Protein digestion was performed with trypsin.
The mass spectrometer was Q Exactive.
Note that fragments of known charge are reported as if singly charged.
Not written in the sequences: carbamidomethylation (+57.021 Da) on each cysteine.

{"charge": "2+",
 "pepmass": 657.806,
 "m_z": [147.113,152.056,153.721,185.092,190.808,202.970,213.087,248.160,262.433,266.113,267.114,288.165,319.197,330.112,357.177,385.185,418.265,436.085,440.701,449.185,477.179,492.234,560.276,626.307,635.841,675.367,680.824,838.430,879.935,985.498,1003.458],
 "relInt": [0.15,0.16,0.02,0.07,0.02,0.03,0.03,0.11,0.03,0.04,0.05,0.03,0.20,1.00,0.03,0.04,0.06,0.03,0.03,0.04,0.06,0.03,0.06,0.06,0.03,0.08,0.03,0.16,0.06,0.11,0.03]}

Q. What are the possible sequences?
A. [Gln->pyro-Glu]-QAM[Oxidation]FYQEVATK, almost certain, 99%

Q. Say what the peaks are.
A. 330.112 b3+, 319.197 y3+, 838.430 y7+, 147.113 y1+, 248.160 y2+, 985.498 y8+, 675.367 y6+, 418.265 y4+, 477.179 b4+, 449.185 a4+, 266.113 b3-CH4SO+, 357.177 internal QEV, 1003.458 b9-CH4SO+

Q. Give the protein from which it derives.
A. Sorting nexin lst-4 (lst-4, Q8I4E2), residues 547 to 557.